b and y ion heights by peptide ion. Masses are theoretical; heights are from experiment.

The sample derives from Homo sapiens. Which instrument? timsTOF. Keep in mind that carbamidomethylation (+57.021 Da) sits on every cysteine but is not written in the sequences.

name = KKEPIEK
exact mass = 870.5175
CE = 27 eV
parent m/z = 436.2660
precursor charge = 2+
          mass/charge    Relative intensity            annotation
=================================================================
              276.155                    81                    y2
              389.239                    91                    y3
              486.292                    69                    y4
              596.377                    44                    b5
              615.335                    81                    y5
              725.419                    87                    b6
              743.430                   100                    y6

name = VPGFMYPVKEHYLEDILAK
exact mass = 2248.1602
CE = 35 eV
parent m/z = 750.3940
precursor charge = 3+
          mass/charge    Relative intensity            annotation
=================================================================
              444.318                    54                    y4
              532.259                    98                    b5
              559.345                   100                    y5
              679.869                    73                 y11^2
              724.855                    61                 b12^2
              777.930                    54                 y13^2
              792.375                    59                    b7
              903.432                    98                 b15^2
              964.535                    48                    y8
              998.516                    58                 y16^2
             1027.027                    65                 y17^2
             1052.035                    91                 b18^2

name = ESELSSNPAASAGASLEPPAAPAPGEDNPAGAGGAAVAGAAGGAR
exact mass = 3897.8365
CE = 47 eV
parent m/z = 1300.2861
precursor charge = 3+
          mass/charge    Relative intensity            annotation
=================================================================
              360.199                    22                    y4
              459.209                    61                    b4
              928.496                    36                   y12
             1056.554                   100                   y14
             1149.565                    85                 y28^2

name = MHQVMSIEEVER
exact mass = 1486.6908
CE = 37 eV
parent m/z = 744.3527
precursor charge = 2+
          mass/charge    Relative intensity            annotation
=================================================================
              269.107                   100                    b2
              304.162                    63                    y2
              397.165                    82                    b3
              496.234                     7                    b4
              627.274                    52                    b5
              661.315                    46                    y5
              714.306                    35                    b6
              774.399                    33                    y6
              861.431                    19                    y7
              956.433                     7                    b8
              992.472                    40                    y8
             1085.475                    22                    b9
             1091.540                    51                    y9
             1184.544                    59                   b10
             1219.599                    32                   y10

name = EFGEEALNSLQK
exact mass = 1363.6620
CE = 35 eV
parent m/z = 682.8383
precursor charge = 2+
          mass/charge    Relative intensity            annotation
=================================================================
              275.171                    69                    y2
              334.140                    50                    b3
              388.255                    19                    y3
              463.182                    48                    b4
              475.287                    73                    y4
              589.330                   100                    y5
              592.225                    29                    b5
              663.262                    36                    b6
              702.414                    46                    y6
              773.452                    58                    y7
              902.494                    33                    y8
             1031.537                    48                    y9
             1088.558                    32                   y10
             1235.627                    22                   y11

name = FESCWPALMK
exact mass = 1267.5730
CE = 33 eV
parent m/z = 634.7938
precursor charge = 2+
          mass/charge    Relative intensity            annotation
=================================================================
              364.150                    61                    b3
              391.237                    50                    y3
              559.327                    71                    y5
              745.407                    58                    y6
              905.437                   100                    y7
              992.469                    76                    y8
             1121.512                    25                    y9
             1122.475                    19                    b9

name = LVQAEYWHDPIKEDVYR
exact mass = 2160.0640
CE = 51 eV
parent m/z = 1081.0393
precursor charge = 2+
          mass/charge    Relative intensity            annotation
=================================================================
              341.218                    33                    b3
              412.255                    59                    b4
              437.251                    76                    y3
              541.298                    36                    b5
              552.278                    38                    y4
              681.320                    59                    y5
              704.361                   100                    b6
              809.415                    32                    y6
              890.441                    20                    b7
             1019.552                    53                    y8
             1134.579                    12                    y9
             1142.526                    34                    b9
             1271.638                     5                   y10
             1457.717                    16                   y11

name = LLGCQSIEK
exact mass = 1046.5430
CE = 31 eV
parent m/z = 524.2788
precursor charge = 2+
          mass/charge    Relative intensity            annotation
=================================================================
              276.155                    75                    y2
              389.239                    58                    y3
              476.271                   100                    y4
              604.330                    89                    y5
              764.361                   100                    y6
              821.382                    98                    y7
              934.466                    83                    y8

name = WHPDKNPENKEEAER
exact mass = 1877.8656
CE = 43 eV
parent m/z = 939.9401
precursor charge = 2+
          mass/charge    Relative intensity            annotation
=================================================================
              324.146                    89                    b2
              664.320                    39                    b5
              778.363                   100                    b6
              875.422                    54                    y7
             1215.560                    16                   y10

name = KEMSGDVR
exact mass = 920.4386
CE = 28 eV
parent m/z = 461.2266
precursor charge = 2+
          mass/charge    Relative intensity            annotation
=================================================================
              274.187                    58                    y2
              389.185                   100                    b3
              389.214                    77                    y3
              446.236                    70                    y4
              533.268                    73                    y5
              648.266                    44                    b6
              664.308                    56                    y6
              747.334                    44                    b7
              793.351                    72                    y7

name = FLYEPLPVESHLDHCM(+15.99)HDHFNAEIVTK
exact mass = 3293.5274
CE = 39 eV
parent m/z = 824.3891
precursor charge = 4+
          mass/charge    Relative intensity            annotation
=================================================================
              248.160                    75                    y2
              347.229                    53                    y3
              424.223                    77                    b3
              460.313                    85                    y4
              553.266                   100                    b4
              589.356                    21                    y5
              655.828                    20                 y11^2
              656.832                    97                 b11^2
              660.393                    27                    y6
              921.504                    34                    y8
              991.946                    89                 y16^2
             1058.563                    35                    y9
             1061.480                    80                 b17^2
             1103.991                    50                 y18^2
             1266.573                    69                 y21^2

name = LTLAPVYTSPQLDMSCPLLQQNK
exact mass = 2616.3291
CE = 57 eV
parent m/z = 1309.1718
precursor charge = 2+
          mass/charge    Relative intensity            annotation
=================================================================
              261.156                    62                    y2
              389.214                    70                    y3
              399.260                    86                    b4
              496.313                    48                    b5
              517.273                   100                    y4
              595.381                    63                    b6
              630.357                    58                    y5
              758.445                    48                    b7
              840.494                     7                    y7
              859.492                    32                    b8
              946.524                    50                    b9
             1000.524                    18                    y8
             1171.636                    33                   b11
             1218.597                    34                   y10
             1284.720                    27                   b12
             1333.624                     8                   y11
             1671.819                    18                   y14

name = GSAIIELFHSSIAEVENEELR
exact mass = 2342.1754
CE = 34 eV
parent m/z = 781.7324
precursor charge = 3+
          mass/charge    Relative intensity            annotation
=================================================================
              329.182                    63                    b4
              509.246                    56                  y8^2
              660.331                    25                    y5
              663.856                   100                 b13^2
              789.374                    30                    y6
              968.520                    14                    b9
             1008.008                    44                 y17^2
             1064.550                    64                 y18^2
             1088.522                    17                    y9